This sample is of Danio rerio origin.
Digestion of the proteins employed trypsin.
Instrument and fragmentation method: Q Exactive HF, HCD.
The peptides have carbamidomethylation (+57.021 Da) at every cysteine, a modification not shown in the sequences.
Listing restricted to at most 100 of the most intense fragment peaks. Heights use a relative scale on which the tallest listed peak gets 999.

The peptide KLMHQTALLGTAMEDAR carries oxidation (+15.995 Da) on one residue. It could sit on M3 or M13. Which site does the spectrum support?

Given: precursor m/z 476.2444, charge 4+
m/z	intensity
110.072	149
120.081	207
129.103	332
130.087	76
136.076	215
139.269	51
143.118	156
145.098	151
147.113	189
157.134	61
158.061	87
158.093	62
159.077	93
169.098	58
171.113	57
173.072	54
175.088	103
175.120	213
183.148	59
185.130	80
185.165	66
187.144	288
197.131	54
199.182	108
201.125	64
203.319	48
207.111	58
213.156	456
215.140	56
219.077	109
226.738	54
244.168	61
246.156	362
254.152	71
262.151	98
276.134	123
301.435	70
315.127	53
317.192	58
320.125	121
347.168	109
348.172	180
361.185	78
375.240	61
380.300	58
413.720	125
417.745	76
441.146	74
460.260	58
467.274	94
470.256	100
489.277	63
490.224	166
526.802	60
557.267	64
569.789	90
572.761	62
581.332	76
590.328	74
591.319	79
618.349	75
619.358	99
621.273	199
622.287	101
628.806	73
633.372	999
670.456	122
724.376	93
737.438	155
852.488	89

The site of modification is M3; the peptide is KLM[Oxidation]HQTALLGTAMEDAR. There is a fit between b7(2+) at 413.720, b8(2+) at 470.256 and y5 at 621.273 and M3, and none between b7(2+) at 413.720, b8(2+) at 470.256 and y5 at 621.273 and M13.

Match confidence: firm
Fragment matches: {"175.120": "y1", "246.156": "y2", "361.185": "y3", "490.224": "y4", "621.273": "y5", "413.720": "b7(2+)", "470.256": "b8(2+)", "526.802": "b9(2+)", "158.093": "y1-NH3", "110.072": "imm. H"}